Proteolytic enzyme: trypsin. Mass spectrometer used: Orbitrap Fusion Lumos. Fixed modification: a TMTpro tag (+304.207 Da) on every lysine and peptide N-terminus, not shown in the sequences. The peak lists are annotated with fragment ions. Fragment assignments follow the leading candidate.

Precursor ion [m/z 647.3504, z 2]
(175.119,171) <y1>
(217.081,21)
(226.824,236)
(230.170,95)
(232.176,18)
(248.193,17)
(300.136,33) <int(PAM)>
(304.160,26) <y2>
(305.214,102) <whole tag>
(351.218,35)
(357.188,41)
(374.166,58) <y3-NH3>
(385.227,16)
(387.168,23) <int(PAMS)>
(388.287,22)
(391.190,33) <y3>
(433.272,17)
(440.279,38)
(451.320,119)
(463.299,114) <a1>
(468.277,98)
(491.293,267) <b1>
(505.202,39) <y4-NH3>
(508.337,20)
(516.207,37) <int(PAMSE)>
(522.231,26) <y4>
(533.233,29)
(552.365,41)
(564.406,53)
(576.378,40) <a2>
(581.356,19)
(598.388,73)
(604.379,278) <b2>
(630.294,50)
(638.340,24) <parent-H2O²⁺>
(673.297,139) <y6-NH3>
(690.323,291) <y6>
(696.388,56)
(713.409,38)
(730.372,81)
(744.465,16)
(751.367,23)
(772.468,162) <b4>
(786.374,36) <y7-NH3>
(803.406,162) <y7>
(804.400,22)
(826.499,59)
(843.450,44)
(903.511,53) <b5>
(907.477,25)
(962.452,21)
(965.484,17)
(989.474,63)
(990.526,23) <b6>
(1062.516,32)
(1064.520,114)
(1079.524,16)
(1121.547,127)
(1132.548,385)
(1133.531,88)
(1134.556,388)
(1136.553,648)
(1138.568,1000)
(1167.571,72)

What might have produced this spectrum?
WLPAMSER, 0.99

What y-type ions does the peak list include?
y1, y2, y3, y4, y6 and y7.

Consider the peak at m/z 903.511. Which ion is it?
m/z 903.511 is labelled b5, which refers to the first 5 residues (WLPAM), charge 1+.

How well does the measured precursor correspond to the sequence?
A theoretical m/z of 647.3509 puts the error at -0.7 ppm.